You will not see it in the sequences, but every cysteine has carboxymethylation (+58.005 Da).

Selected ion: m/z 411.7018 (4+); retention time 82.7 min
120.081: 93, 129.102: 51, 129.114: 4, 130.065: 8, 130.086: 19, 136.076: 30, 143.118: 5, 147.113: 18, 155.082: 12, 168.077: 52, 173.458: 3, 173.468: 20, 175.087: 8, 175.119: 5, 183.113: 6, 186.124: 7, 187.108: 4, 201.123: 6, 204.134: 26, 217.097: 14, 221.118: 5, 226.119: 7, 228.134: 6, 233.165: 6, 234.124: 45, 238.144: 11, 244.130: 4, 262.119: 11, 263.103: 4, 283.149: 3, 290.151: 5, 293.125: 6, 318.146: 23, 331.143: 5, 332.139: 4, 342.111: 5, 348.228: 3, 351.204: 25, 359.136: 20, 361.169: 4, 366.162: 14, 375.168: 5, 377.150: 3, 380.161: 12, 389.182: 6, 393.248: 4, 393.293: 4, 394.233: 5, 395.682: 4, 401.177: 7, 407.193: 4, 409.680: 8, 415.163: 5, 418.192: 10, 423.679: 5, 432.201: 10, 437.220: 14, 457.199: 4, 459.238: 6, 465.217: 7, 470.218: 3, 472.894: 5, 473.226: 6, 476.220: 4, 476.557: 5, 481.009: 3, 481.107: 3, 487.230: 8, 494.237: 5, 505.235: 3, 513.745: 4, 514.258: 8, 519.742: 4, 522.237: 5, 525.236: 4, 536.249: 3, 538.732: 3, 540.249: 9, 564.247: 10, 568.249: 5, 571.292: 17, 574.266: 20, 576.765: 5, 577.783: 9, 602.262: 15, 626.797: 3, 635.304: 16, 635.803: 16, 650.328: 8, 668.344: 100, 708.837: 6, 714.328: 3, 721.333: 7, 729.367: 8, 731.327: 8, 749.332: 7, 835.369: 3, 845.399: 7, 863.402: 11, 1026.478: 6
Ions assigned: nothing assigned
Putative peptide: no peptide assigned
Measured neutral mass: 1642.778 Da

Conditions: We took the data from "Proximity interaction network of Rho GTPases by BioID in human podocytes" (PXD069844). The sample derives from Homo sapiens. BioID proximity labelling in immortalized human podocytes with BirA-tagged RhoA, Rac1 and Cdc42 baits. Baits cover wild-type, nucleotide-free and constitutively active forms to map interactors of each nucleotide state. Sample conditions: material: immortalized podocytes, streptavidin pulldown; treatment: BioID bait Cdc42; genotype: wild type. Protease for the digest: trypsin. The instrument was Orbitrap Fusion.